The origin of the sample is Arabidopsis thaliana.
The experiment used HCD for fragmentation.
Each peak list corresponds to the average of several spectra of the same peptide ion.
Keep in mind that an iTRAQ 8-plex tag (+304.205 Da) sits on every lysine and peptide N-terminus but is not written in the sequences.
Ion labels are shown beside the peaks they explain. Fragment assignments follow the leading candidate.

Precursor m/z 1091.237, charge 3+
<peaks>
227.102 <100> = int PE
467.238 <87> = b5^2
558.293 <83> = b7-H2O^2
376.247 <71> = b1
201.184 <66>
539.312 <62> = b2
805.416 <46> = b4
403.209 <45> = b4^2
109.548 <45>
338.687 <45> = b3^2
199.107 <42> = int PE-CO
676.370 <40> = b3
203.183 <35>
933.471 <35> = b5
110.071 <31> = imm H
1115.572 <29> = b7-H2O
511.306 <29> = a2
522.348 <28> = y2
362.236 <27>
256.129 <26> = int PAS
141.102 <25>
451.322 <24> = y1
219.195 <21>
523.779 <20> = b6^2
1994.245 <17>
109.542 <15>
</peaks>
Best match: AYHEQLSVPEITNAVFEPASMMAK (90%)
Mods: only the fixed ones; Order not shown by the fragments: S7-M22